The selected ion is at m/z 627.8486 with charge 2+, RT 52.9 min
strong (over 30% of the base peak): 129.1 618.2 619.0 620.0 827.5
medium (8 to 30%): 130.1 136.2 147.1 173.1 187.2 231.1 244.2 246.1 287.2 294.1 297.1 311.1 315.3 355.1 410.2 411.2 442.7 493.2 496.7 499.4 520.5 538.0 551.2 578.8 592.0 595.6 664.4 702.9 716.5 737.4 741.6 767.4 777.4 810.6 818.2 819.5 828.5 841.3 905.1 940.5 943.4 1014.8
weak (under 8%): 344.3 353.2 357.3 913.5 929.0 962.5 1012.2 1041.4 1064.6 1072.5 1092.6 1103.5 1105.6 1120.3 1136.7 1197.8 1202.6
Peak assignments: 147.1 y1, 294.1 y2, 551.2 y4, 664.4 y5, 827.5 y6, 940.5 y7, 129.1 y1-H2O, 297.1 b2-H2O, 410.2 b3-H2O, 411.2 b3-NH3, 943.4 b7-H2O, 287.2 a2, 619.0 prec-H2O²⁺, 136.2 imm. Y, 828.5 y6 13C
Suggested sequence: QWLYLEKFK
Conf.: firm, 99%
Modifications: none | Elemental formula: C63H91N13O14 | Calculated monoisotopic mass: 1253.6808 Da | Mass error: +1.4 ppm | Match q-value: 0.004 | Protein: Heat shock 70 kDa protein 12A (Hspa12a, Q8K0U4) | Species: Mus musculus | Measured neutral mass: 1253.683 Da

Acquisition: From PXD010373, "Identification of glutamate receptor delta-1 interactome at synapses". The biological material was derived from Mus musculus. Conditions of this sample: strain: Swiss; material: brain synaptic membrane fraction; time: postnatal day 15; extract: immunoprecipitation, on-bead tryptic digest. The protease used was trypsin. Instrument: Orbitrap Fusion Lumos; fragmentation: HCD. Fragment masses are of low resolution, good to about 0.5 m/z.